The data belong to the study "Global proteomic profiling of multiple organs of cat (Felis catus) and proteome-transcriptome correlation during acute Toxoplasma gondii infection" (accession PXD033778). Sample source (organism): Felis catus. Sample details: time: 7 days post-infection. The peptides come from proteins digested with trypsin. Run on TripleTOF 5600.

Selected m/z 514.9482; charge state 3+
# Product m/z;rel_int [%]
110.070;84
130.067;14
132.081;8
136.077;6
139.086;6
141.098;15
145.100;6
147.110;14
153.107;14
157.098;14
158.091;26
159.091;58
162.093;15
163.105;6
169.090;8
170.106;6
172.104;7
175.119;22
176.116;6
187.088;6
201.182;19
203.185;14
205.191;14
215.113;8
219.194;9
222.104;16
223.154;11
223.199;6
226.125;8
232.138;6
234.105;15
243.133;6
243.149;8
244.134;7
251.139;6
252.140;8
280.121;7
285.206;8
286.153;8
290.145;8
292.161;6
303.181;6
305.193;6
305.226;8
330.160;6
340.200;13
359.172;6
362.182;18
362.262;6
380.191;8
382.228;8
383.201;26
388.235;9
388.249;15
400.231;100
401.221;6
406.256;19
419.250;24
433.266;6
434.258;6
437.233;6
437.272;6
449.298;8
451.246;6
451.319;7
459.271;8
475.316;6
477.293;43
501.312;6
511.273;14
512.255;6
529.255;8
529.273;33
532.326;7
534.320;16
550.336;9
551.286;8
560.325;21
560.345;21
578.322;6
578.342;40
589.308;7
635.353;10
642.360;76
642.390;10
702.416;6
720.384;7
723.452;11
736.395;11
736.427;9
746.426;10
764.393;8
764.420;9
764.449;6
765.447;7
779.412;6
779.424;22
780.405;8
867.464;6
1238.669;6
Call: (itraq8)-TATWHLEPAGR
How sure: near certain, 99%
Modifications: an iTRAQ 8-plex tag on the N-terminus; Molecular formula: C62[13C]7H107N20[15N]O19; Calculated monoisotopic mass: 1541.8257 Da; Share of listed intensity explained: 49%; Bond coverage: 10 of 10; Organism: Felis catus; Precursor neutral mass: 1541.823 Da; Residues whose order the peaks leave open: none
Annotated peaks: 110.07 -> imm(H) | 158.09 -> y1-NH3 | 159.09 -> imm(W) | 175.12 -> y1 | 215.11 -> y2-NH3 | 232.14 -> y2 | 243.13 -> internal LE | 286.15 -> y3-NH3 | 303.18 -> y3 | 359.17 -> internal ATW | 362.18 -> internal HLE-H2O | 380.19 -> internal HLE | 383.20 -> y4-NH3 | 400.23 -> y4 | 406.26 -> b1 | 449.30 -> a2 | 451.25 -> b5²⁺ | 477.29 -> b2 | 512.26 -> y5-NH3 | 529.27 -> y5 | 560.33 -> b3-H2O | 578.34 -> b3 | 642.36 -> y6 | 736.43 -> a4 | 746.43 -> b4-H2O | 764.42 -> b4 | 779.41 -> y7